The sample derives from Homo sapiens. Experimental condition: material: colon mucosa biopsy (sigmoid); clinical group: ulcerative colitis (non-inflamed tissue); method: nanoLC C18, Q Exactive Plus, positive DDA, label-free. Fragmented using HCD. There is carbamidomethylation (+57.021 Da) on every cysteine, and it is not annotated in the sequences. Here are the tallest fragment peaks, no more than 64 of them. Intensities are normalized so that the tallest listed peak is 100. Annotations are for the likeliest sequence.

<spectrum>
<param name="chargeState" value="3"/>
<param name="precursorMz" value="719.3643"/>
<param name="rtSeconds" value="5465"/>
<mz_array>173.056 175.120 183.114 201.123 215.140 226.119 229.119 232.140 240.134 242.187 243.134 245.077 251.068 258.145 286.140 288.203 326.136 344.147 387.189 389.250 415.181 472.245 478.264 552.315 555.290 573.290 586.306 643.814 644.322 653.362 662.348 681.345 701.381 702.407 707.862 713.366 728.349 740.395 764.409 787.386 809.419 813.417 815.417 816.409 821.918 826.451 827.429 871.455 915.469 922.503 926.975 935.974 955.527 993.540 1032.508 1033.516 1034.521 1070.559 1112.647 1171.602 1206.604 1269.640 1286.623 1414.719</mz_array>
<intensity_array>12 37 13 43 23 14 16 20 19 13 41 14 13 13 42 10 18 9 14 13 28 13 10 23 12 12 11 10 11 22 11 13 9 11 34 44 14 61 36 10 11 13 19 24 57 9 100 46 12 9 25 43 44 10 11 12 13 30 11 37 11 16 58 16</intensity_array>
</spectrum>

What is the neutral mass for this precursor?
Using (m/z − 1.00728) × 3, the mass is 2155.071 Da.

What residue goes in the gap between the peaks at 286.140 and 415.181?
Peak-to-peak difference 129.041; matches glutamate (E), residue mass 129.043.

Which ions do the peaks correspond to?
b(2) = 173.056, y(1) = 175.120, int DI-CO = 201.123, int TL = 215.140, int DI = 229.119, int LK = 242.187, int IE = 243.134, a(3) = 258.145, b(3) = 286.140, y(2) = 288.203, int EVD-H2O = 326.136, int EVD = 344.147, a(4) = 387.189, y(3) = 389.250, b(4) = 415.181, y(8)^2+ = 478.264, y(4) = 552.315, y(10)^2+ = 586.306, y(11)^2+ = 643.814, y(11)^2+ isotope = 644.322, y(5) = 653.362, y(12)^2+ = 707.862, precursor-H2O^3+ = 713.366, y(6) = 740.395, y(13)^2+ = 764.409, y(7)-H2O = 809.419, y(14)-NH3^2+ = 813.417, y(14)^2+ = 821.918, y(7) = 827.429, y(15)^2+ = 871.455, y(16)-H2O^2+ = 926.975, y(16)^2+ = 935.974, y(8) = 955.527, y(9) = 1070.559, y(10) = 1171.602, y(11) = 1286.623, y(12) = 1414.719

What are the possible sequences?
GDIEVDLKDTDKSSTYTLR (very high, 99%)